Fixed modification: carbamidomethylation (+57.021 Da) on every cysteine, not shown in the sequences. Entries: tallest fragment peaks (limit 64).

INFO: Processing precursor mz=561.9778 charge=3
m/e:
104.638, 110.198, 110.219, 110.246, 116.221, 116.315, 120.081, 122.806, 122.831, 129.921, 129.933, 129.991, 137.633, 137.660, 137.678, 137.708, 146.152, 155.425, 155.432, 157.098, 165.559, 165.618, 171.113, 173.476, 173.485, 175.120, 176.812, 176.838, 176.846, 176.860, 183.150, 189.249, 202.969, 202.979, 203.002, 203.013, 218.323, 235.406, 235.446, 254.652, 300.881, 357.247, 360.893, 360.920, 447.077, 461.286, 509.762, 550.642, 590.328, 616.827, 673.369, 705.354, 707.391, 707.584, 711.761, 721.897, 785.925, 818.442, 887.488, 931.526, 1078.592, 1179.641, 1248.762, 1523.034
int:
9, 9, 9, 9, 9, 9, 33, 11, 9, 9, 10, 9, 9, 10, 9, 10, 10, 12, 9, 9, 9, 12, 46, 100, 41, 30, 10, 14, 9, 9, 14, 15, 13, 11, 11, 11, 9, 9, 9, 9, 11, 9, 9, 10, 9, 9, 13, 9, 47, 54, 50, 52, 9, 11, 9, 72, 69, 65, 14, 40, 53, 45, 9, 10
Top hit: LGAPLTILCDDALRR [almost certain]
Modified residues: only the fixed ones
Formula: C72H126N22O22S
Theoretical neutral mass: 1682.9138 Da
Bonds covered: 7 of 14
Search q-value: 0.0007
Measured neutral mass: 1682.912 Da
Order taken from the database: T6-I7, L8-R14
Peak labels:
ion	m/z
y1+	175.120
y8++	509.762
y10++	616.827
y11++	673.369
y12++	721.897
y14++	785.925
b2+	171.113
Apparently also in the isolation window: VGGAGYTFILDETGKR (3+, m/z 561.96): b2+ 157.098, y4+ 461.286, y5+ 590.328, y6+ 705.354, y7+ 818.442, y8+ 931.526, y9+ 1078.592, y10+ 1179.641

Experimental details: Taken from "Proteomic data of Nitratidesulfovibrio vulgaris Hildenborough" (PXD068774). The sample derives from Nitratidesulfovibrio vulgaris str. Hildenborough. The study examines how the sulfonamide antibiotic sulfamethoxazole (SMX) affects the physiology and proteome of the sulfate-reducing bacterium Nitratidesulfovibrio vulgaris Hildenborough, which transforms SMX anaerobically. Triplicate cultures grown on hydrogen plus acetate with sulfate, with or without 100 µM SMX, and SMX cultures grown with lactate and sulfate were harvested in stationary phase for label-free shotgun proteomics. The sample: strain: Hildenborough DSM 644; material: whole cell pellet; treatment: no sulfamethoxazole; dose: 0 µM; medium: hydrogen, acetate, sulfate; time: day 31, late stationary phase; extract: tryptic digest of crude extract. Digest: trypsin. The peptide ions were fragmented by HCD; the mass spectrometer was Orbitrap Fusion.